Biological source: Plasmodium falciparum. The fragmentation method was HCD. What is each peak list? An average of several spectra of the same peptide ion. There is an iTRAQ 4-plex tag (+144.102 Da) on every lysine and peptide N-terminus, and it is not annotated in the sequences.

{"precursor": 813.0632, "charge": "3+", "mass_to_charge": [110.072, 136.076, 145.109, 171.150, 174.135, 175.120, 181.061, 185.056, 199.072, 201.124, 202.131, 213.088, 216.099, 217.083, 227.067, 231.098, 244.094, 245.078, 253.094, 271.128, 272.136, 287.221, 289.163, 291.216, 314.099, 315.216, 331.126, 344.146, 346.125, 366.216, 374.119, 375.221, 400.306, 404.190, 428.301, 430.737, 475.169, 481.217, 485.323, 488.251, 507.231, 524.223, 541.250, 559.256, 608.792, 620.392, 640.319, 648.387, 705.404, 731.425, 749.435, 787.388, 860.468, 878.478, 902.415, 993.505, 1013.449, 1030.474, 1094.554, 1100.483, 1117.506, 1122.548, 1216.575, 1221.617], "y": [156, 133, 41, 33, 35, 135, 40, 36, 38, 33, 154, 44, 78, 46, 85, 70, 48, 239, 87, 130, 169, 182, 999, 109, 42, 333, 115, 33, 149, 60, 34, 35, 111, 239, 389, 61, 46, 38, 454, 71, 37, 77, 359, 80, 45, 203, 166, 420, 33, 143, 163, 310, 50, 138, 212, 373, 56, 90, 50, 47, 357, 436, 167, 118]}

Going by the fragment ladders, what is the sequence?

The 3+ precursor at m/z 813.0632 corresponds to a neutral mass of 2436.168 Da.

Series: y; read from: C-terminus; start: water plus a proton (19.018):
y1 175.120: +156.102 = R
y2 289.163: +114.043 = N
y3 404.190: +115.027 = D
y4 541.250: +137.060 = H
y5 640.319: +99.069 = V
y6 787.388: +147.069 = F
y7 902.415: +115.027 = D
y8 1030.474: +128.059 = Q
y9 1117.506: +87.032 = S
y10 1216.575: +99.069 = V
What is left from the last y ion to MH+: 1220.60 = residues left unassigned

b series, N-terminal residue first, counted from a proton (1.007):
b1 202.131: +201.124 = G with the terminal +144.10
b2 315.216: +113.085 = L/I
b3 428.301: +113.085 = L/I
b4 485.323: +57.022 = G
b5 648.387: +163.064 = Y
b6 749.435: +101.048 = T
b7 878.478: +129.043 = E
b8 993.505: +115.027 = D
b9 1122.548: +129.043 = E
b10 1221.617: +99.069 = V

Result: GILGYTEDEVVSQDFVHDNR, 2436.168 Da (calculated). The steps do not tell L from I, so the letters chosen there are not shown by the ladders.

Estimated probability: 0.99
Peak labels:
ion	m/z
Imm-H	110.072
Imm-Y	136.076
intact tag	145.109
a1	174.135
y1	175.120
b1	202.131
int TE-H2O	213.088
int SQ	216.099
int ED-CO	217.083
int ED-H2O	227.067
int TE	231.098
int QD	244.094
int ED	245.078
int HD	253.094
y4(2+)	271.128
y2-NH3	272.136
a2	287.221
y2	289.163
b2	315.216
int SQD	331.126
int DEV	344.146
int TED	346.125
int EDE	374.119
a3	400.306
y3	404.190
b3	428.301
int TEDE	475.169
b4	485.323
y8-NH3(2+)	507.231
y4-NH3	524.223
y4	541.250
y9(2+)	559.256
y10(2+)	608.792
a5	620.392
y5	640.319
b5	648.387
b6-H2O	731.425
b6	749.435
y6	787.388
b7-H2O	860.468
b7	878.478
y7	902.415
b8	993.505
y8-NH3	1013.449
y8	1030.474
a9	1094.554
y9-NH3	1100.483
y9	1117.506
b9	1122.548
y10	1216.575
b10	1221.617